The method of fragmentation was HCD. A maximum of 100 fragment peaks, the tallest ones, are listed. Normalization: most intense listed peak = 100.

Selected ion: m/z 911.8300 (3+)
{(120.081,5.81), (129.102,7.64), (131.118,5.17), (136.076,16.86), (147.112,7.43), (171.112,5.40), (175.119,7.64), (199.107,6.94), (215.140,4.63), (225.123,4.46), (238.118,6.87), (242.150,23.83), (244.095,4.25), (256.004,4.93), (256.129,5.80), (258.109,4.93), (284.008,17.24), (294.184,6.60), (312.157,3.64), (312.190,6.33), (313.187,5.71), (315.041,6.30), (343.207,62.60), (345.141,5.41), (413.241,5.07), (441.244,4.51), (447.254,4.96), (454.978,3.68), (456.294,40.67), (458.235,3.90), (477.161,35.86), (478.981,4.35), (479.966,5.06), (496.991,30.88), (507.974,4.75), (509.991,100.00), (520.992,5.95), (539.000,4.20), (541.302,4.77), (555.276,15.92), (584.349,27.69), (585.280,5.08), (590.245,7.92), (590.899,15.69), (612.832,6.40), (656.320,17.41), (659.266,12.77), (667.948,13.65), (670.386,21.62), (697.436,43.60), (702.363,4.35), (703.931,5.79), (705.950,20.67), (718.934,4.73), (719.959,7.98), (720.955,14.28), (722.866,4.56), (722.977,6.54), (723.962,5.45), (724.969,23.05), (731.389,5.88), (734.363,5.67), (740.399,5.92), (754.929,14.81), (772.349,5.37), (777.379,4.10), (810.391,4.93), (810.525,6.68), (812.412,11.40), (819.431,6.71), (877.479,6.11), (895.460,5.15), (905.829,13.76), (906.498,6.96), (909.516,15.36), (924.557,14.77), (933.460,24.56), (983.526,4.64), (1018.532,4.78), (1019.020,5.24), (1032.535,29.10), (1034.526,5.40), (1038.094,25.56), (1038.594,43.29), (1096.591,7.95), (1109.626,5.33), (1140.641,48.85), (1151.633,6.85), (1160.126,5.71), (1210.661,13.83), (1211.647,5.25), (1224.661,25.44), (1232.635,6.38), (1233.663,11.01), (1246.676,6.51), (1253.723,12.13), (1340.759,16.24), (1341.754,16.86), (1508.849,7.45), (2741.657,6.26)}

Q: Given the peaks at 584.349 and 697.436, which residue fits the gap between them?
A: Observed 113.087, residue mass 113.084, matched to leucine or isoleucine (L/I).

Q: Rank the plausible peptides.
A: PGSATRTPLTQDPASITDNLLQLPAR
Posterior probability: 0.90
Could also be: n/a

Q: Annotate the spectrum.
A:
175.119 → y(1) +R
343.207 → y(3) +PA
456.294 → y(4) +L
584.349 → y(5) +Q
697.436 → y(6) +L
810.525 → y(7) +L
924.557 → y(8) +N
1140.641 → y(10) +TD
1253.723 → y(11) +I
1340.759 → y(12) +S
1508.849 → y(14) +PA
754.929 → y(14)++
983.526 → y(18)++
1246.676 → y(23)++
441.244 → b(9)++
1019.020 → b(20)++
1151.633 → y(21)-H2O++
905.829 → prec-H2O+++
238.118 → internal-PAS-H2O
256.129 → internal-PAS
294.184 → internal-TPL-H2O
312.190 → internal-TPL
345.141 → internal-TQD
413.241 → internal-TPLT
555.276 → internal-PLTQD
1341.754 → y(12) iso1

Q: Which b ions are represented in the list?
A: b9 and b20.